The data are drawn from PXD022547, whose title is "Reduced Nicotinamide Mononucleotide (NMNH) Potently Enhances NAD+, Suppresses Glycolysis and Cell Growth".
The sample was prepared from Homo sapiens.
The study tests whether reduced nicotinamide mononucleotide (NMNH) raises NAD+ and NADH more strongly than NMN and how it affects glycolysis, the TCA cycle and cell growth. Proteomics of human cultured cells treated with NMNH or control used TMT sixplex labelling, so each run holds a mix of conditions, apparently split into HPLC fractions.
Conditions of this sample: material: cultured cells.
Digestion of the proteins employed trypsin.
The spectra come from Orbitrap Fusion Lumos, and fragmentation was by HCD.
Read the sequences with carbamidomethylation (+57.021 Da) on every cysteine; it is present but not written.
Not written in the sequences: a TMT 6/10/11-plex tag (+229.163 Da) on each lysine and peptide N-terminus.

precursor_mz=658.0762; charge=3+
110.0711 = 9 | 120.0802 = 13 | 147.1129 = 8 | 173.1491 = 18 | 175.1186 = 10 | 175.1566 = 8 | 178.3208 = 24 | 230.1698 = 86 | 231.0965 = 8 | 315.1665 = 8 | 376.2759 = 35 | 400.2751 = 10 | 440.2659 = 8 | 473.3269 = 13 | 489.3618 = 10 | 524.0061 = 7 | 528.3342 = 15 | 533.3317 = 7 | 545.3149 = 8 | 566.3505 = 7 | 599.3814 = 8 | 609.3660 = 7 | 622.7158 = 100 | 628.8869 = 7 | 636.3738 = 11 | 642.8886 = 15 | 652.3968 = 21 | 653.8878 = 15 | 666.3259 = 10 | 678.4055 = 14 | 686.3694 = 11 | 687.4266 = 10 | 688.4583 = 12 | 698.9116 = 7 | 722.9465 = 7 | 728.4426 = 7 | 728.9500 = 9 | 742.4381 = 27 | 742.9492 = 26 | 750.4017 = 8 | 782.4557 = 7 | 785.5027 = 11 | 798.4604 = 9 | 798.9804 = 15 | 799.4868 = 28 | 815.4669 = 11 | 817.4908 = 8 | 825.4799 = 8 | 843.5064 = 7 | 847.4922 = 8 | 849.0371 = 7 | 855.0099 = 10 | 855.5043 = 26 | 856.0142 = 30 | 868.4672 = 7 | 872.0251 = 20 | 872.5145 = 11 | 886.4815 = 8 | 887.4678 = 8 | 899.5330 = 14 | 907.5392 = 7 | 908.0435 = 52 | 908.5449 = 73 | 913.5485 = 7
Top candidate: GLQAAQKEAQIK [99%]
Mods: only the fixed ones
Formula: C79[13C]12H157N20[15N]3O24
Calculated monoisotopic mass: 1971.2085 Da
Precursor error: -0.9 ppm
Backbone bonds with an ion: 10 of 11
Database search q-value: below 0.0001
Protein match: Kinesin-like protein KIF21A (KIF21A, Q7Z4S6)
Protein's organism: Homo sapiens
Precursor neutral mass: 1971.207 Da
Order taken from the database: A5-Q6
Identified fragments:
mz,ion
230.17,intact tag
376.28,y1
799.49,y5-H2O
742.44,b10^2
652.40,precursor-NH3^3
642.89,b8^2
798.98,b11^2
528.33,b3
678.41,b9^2
688.46,y4
489.36,y2
400.28,b2
687.43,y8^2
798.46,b6
817.49,y5
599.38,b4
722.95,y9^2
843.51,y11^2